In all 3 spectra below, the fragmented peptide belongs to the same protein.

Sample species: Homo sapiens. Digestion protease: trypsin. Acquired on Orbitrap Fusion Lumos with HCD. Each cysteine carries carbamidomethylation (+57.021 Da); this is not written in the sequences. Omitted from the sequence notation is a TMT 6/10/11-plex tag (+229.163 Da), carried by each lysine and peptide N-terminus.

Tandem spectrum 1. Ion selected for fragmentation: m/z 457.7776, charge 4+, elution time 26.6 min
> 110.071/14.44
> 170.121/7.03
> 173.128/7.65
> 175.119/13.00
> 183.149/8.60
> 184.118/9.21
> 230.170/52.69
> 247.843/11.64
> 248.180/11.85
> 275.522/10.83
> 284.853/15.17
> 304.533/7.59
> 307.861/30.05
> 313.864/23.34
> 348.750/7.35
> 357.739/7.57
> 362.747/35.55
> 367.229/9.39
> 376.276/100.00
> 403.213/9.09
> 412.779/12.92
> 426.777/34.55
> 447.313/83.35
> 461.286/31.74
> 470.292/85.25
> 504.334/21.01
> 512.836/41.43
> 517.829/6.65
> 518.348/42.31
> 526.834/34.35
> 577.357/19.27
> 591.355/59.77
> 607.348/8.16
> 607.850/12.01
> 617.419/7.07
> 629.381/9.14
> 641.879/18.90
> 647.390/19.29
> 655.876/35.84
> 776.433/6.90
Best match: HKQSLEEAAK, probability 0.99
Marked peaks: immonium H (110.071), b1++ (184.118), tag ion (230.170), b3+++ (284.853), b4+++ (313.864), b2++ (362.747), b1 (367.229), y1 (376.276), b3++ (426.777), y2 (447.313), b4-H2O++ (461.286), b4++ (470.292), b5-H2O++ (517.829), y3 (518.348), b5++ (526.834), b6++ (591.355), y4-H2O (629.381), y4 (647.390), b7++ (655.876), y5 (776.433)

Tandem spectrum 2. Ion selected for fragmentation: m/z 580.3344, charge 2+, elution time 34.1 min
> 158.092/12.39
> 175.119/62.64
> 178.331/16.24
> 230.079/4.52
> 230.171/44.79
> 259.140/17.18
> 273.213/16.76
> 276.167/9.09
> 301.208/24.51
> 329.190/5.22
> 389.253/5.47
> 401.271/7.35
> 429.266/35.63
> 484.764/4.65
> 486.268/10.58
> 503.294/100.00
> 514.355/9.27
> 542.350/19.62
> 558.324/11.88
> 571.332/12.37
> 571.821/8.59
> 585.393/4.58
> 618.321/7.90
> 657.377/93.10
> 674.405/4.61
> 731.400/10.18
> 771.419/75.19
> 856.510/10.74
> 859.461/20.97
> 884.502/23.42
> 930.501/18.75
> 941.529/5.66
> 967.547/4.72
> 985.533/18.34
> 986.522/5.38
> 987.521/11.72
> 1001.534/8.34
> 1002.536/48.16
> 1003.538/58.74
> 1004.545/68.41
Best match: AQIDNLTR, probability 0.99
Marked peaks: y1-NH3 (158.092), y1 (175.119), internal DN (230.079), tag ion (230.171), y2-NH3 (259.140), a1 (273.213), y2 (276.167), b1 (301.208), y3 (389.253), a2 (401.271), b2 (429.266), y4-NH3 (486.268), y4 (503.294), a3 (514.355), b3 (542.350), precursor-H2O++ (571.332), precursor-NH3++ (571.821), y5 (618.321), b4 (657.377), y6 (731.400), b5 (771.419), a6 (856.510), y7 (859.461), b6 (884.502), b7-H2O (967.547)

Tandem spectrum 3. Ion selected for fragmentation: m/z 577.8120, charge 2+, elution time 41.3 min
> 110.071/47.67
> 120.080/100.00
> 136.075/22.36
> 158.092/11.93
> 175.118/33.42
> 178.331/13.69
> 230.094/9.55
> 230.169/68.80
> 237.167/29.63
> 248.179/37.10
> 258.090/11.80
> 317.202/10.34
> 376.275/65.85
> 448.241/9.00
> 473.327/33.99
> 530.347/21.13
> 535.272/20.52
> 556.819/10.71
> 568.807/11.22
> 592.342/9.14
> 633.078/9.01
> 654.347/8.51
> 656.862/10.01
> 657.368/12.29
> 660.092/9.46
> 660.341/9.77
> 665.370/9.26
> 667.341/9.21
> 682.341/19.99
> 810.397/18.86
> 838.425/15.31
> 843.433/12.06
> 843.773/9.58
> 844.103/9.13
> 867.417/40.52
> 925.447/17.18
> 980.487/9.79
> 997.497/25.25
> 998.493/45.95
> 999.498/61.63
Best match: SMSFQGIR, probability 0.99
Marked peaks: immonium F (120.080), y1-NH3 (158.092), y1 (175.118), tag ion (230.169), b1 (317.202), b2 (448.241), b3 (535.272), precursor-H2O++ (568.807), a4 (654.347), b4 (682.341), b5 (810.397), y7 (838.425), b6 (867.417)

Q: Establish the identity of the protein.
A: Desmoplakin (DSP, P15924).